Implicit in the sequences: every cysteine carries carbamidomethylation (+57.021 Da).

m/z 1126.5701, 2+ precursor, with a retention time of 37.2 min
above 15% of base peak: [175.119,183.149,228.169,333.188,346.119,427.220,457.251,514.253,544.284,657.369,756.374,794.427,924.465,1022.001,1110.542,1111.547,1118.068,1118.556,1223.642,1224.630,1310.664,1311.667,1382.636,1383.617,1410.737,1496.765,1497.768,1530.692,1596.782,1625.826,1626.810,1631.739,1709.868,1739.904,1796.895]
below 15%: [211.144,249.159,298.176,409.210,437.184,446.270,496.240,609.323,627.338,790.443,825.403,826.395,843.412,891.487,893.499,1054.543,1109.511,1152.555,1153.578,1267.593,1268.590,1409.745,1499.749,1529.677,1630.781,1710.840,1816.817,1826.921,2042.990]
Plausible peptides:
  PISESLESVSLGCVHISPANR: very high, 99%
Calculated monoisotopic mass: 2251.1267 Da
Share of listed intensity explained: 48%
Bonds covered: 16 of 20
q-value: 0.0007
Protein's organism: Equus caballus
Measured neutral mass: 2251.126 Da
Residues whose order the peaks leave open: P1-I2, G12-C13, P18-N20
Peak annotations: y1 at 175.12; y4 at 457.25; y5 at 544.28; y6 at 657.37; y7 at 794.43; y8 at 893.50; y10 at 1110.54; y11 at 1223.64; y12 at 1310.66; y13 at 1409.75; y14 at 1496.77; y15 at 1625.83; b2 at 211.14; b3 at 298.18; b4 at 427.22; b5 at 514.25; b6 at 627.34; b7 at 756.37; b8 at 843.41; b4-H2O at 409.21; b5-H2O at 496.24; b6-H2O at 609.32; b8-H2O at 825.40; b9-H2O at 924.47; a2 at 183.15; prec-NH3²⁺ at 1118.07; y10 isotope at 1111.55

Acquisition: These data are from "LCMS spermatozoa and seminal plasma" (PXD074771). Derived from Equus caballus. Sample conditions: material: spermatozoa (semen pellet). The sample was digested using trypsin. Note that the data were acquired on Q Exactive HF with HCD fragmentation.